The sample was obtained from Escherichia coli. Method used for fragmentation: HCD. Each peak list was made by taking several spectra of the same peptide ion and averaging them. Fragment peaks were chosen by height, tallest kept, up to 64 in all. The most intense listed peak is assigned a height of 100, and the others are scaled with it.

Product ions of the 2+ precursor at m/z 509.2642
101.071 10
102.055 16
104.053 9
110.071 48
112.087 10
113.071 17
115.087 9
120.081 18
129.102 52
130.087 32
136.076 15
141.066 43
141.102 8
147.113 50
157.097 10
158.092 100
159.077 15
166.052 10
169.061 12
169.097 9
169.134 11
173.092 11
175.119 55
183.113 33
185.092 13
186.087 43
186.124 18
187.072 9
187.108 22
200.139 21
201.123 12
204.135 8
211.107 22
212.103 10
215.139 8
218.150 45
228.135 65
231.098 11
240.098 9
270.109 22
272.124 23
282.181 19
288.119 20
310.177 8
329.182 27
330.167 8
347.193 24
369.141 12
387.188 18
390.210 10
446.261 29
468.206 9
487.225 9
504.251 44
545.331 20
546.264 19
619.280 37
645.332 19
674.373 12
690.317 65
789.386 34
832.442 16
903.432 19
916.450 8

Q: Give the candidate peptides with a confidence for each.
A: NAGTEVVEAK
ID confidence: 99%
Alternatives: none close

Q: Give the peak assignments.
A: [(102.055, "E immonium"), (129.102, "y1-H2O"), (130.087, "y1-NH3"), (147.113, "y1"), (158.092, "a2"), (169.061, "b2-NH3"), (186.087, "b2"), (200.139, "y2-H2O"), (201.123, "y2-NH3"), (218.150, "y2"), (270.109, "internal GTE-H2O"), (288.119, "internal GTE"), (329.182, "y3-H2O"), (330.167, "y3-NH3"), (347.193, "y3"), (387.188, "internal GTEV"), (446.261, "y4"), (545.331, "y5"), (674.373, "y6"), (832.442, "y8")]

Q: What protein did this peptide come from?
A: Malate dehydrogenase (mdh, P61889), residues 208 to 217.

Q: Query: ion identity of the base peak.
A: The peak at m/z 158.092 comes from a2, that is, the first 2 residues (NA), charge 1+, minus CO.